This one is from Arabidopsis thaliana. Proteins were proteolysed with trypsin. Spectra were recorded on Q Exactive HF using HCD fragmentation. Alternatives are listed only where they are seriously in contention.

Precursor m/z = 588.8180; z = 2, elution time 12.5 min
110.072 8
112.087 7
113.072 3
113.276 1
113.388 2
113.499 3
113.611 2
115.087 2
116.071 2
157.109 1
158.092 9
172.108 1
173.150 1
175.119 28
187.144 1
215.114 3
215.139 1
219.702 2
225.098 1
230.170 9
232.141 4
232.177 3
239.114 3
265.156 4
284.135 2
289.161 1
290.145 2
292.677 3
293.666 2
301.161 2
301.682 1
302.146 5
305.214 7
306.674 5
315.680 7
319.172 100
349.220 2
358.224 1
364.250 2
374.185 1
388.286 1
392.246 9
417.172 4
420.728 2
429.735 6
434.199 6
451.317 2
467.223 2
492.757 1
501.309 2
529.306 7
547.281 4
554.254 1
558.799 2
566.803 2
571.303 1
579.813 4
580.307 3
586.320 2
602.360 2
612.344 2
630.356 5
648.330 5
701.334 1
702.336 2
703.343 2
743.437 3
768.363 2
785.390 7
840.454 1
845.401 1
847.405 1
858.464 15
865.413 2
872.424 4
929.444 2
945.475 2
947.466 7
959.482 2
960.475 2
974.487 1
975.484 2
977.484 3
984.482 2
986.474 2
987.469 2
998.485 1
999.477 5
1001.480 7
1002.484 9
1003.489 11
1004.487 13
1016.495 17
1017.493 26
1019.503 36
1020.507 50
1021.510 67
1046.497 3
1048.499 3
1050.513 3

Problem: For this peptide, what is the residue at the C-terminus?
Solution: Arginine, R.

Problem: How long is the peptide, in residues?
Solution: 8 amino acid residues.

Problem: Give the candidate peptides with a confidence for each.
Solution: [TMTpro]-SHTIDSGR
Chance of being right: 99%
Other possibilities: -

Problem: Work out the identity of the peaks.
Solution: y1 at 175.12 | y2 at 232.14 | y3 at 319.17 | y4 at 434.20 | y5 at 547.28 | y6 at 648.33 | y7 at 785.39 | b1 at 392.25 | b2 at 529.31 | b3 at 630.36 | b4 at 743.44 | b5 at 858.46 | b5++ at 429.74 | y1-H2O at 157.11 | y1-NH3 at 158.09 | y2-NH3 at 215.11 | y3-H2O at 301.16 | y3-NH3 at 302.15 | y4-NH3 at 417.17 | y7-NH3 at 768.36 | b3-H2O at 612.34 | b5-H2O at 840.45 | b5-H2O++ at 420.73 | b7-H2O++ at 492.76 | a1 at 364.25 | a2 at 501.31 | a3 at 602.36 | prec-H2O++ at 579.81 | prec-NH3++ at 580.31 | internal-HTID at 467.22 | Imm-H at 110.07 | Imm-R-NH3 at 112.09 | tag ion at 305.21

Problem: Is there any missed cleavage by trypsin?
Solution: None present.

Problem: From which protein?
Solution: GDP-mannose 4,6 dehydratase 2 (MUR1, P93031), residues 146 to 153.

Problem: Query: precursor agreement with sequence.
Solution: m/z calculated: 588.8182. Resulting error: -0.4 ppm.

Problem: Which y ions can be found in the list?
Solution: y1, y2, y3, y4, y5, y6 and y7.